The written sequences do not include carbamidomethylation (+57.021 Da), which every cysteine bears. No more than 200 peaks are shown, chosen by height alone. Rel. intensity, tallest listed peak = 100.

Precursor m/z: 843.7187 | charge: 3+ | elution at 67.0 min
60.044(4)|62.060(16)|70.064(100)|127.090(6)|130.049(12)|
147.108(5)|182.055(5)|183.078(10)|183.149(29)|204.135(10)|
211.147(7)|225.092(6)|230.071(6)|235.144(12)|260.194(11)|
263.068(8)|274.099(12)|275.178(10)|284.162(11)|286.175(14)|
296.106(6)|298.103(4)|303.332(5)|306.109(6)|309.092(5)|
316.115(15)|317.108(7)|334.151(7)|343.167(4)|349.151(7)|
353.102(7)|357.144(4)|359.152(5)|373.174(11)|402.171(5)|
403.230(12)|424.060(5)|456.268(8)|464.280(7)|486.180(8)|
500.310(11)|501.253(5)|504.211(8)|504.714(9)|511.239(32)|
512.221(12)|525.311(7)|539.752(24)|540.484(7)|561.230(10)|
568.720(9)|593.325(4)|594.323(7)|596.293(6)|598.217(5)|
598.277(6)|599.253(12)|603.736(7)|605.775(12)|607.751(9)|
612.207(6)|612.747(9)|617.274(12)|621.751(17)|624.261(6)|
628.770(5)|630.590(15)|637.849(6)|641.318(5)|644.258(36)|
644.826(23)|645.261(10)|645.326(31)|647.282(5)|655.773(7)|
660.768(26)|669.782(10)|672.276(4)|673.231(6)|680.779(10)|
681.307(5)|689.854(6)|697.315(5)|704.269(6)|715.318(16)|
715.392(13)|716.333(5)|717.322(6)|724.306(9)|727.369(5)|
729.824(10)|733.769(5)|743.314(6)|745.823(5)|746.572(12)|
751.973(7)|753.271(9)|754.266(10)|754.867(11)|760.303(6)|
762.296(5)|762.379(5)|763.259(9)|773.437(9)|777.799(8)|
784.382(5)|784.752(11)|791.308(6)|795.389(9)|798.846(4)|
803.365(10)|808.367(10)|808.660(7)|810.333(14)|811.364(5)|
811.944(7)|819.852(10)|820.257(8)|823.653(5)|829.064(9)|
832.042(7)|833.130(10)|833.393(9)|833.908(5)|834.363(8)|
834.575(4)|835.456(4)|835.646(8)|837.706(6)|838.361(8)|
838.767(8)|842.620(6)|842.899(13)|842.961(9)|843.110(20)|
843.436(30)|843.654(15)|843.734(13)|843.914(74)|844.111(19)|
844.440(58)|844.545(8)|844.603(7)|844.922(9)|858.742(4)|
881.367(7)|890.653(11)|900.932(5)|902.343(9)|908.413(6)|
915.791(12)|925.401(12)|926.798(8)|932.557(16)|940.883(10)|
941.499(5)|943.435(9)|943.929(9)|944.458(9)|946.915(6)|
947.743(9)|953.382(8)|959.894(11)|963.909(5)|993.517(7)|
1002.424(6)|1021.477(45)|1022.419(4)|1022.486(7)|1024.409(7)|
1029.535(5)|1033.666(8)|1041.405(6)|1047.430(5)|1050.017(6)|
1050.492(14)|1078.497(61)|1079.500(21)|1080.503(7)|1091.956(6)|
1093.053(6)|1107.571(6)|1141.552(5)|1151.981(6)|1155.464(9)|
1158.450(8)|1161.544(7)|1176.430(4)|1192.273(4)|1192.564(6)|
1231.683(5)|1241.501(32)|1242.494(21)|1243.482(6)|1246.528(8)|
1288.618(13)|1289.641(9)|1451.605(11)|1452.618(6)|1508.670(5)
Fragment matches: 60.044: immonium S; 70.064: immonium P; 130.049: b1; 183.078: b2-18; 204.135: y3^2+; 260.194: y2; 298.103: b3-18; 316.115: b3; 317.108: int SND; 464.280: y4; 511.239: y9^2+; 539.752: y10^2+; 568.720: b11-18^2+; 593.325: y5; 596.293: y11^2+; 612.747: b12-17^2+; 644.258: b6; 644.826: y12^2+; 645.261: b6 M+1; 645.326: y12^2+ M+1; 660.768: b13-18^2+; 669.782: b13^2+; 717.322: b14-18^2+; 745.823: b15-18^2+; 803.365: b16^2+; 837.706: precursor-18^3+; 838.361: b8; 925.401: b9; 943.435: y18^2+; 943.929: y18^2+ M+1; 959.894: b19-18^2+; 1021.477: y9; 1022.419: b10-17; 1022.486: y9 M+1; 1024.409: b20-18^2+; 1050.017: y20^2+; 1078.497: y10; 1079.500: y10 M+1; 1080.503: y10 M+2; 1241.501: b12; 1242.494: b12 M+1; 1288.618: y12; 1451.605: b14; 1452.618: b14 M+1; 1508.670: b15
ID: [Acetyl]-SADDGRPPSNDSPLGPDTDEGFLK
Conf.: very strong
Alternatives: none
Mods: acetylation on the N-terminus
Calculated mass: 2528.1303 Da
Precursor error: +1.6 ppm
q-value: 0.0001
Protein: Signal peptidase (sec11, I3R0I7)
Species: Haloferax mediterranei
Observed mass: 2528.134 Da
Stretches of unproven order: A2-D3, G5-R6, N10-S12, D17-D19, L23-K24

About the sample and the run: Sample species: Haloferax mediterranei ATCC 33500. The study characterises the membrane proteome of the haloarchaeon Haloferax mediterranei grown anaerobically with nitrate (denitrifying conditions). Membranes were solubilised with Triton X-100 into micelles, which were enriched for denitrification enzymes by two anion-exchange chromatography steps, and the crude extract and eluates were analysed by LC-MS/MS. Sample details: strain: R-4 (ATCC 33500); material: membrane fraction (detergent micelles); genotype: wild type; treatment: anaerobic with 50 mM nitrate (denitrifying); time: 6 days anaerobic incubation; medium: 20% salt water with 0.5% yeast extract; extract: Triton X-100 solubilised membrane proteins; method: reversed-phase peptide LC, positive ESI QTOF, Auto MS/MS. Proteolysis was carried out with trypsin. Fragmentation mode: CID.